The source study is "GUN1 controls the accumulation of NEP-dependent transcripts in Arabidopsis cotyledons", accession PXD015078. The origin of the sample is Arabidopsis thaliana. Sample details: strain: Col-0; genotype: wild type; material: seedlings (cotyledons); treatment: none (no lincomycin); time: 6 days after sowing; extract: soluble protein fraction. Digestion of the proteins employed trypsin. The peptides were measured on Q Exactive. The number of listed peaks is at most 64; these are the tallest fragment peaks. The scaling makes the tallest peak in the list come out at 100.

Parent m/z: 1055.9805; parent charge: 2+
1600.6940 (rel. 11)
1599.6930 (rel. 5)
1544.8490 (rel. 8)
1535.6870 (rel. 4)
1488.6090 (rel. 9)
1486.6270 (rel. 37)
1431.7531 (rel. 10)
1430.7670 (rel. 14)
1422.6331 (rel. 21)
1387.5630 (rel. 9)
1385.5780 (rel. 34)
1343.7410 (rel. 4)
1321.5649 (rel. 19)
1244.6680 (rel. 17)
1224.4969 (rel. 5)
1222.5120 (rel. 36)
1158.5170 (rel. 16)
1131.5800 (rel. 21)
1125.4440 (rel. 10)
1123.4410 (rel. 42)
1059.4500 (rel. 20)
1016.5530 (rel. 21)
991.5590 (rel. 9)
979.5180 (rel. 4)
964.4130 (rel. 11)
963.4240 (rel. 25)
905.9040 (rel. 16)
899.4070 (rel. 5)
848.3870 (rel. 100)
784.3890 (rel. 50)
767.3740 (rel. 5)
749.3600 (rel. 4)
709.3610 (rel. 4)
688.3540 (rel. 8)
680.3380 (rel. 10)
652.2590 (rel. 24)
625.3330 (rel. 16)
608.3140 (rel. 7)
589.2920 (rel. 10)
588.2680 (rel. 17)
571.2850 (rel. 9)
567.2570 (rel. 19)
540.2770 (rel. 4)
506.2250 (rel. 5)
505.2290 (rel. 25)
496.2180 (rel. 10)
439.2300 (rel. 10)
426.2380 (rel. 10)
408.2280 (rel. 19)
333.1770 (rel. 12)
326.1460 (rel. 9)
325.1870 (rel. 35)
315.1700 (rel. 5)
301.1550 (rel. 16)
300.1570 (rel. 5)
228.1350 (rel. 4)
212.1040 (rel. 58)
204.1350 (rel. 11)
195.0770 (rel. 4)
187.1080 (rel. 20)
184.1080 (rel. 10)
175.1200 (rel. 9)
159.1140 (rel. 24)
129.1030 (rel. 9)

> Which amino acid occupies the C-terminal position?
Lysine, written K.

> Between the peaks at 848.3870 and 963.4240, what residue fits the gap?
The spacing comes out at 115.0370. That corresponds to aspartate (D), residue mass 115.0269.

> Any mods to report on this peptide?
Yes: carbamidomethylation on C10 and oxidation on M14.

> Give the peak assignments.
y1-H2O 129.1030; a2 159.1140; int(NP-CO) 184.1080; b2 187.1080; y2 204.1350; int(NP) 212.1040; int(NL) 228.1350; b3 301.1550; y3-H2O 315.1700; int(PNL) 325.1870; int(NPN) 326.1460; y3 333.1770; int(PNLT) 426.2380; int(NPNL) 439.2300; y5 505.2290; y6-CH4SO 588.2680; b6-NH3 608.3140; b6 625.3330; y6 652.2590; b7-NH3 709.3610; y8-CH4SO 784.3890; y8 848.3870; y16++ 905.9040; y9 963.4240; y10-CH4SO 1059.4500; y10 1123.4410; y11-CH4SO 1158.5170; y11 1222.5120; y12 1385.5780; y13-CH4SO 1422.6331; y13 1486.6270; y14 1599.6930

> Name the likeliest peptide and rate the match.
  SVNPNLTYVC[+57.0215]DPVM[+15.9949]GDEGK (prob. 99%)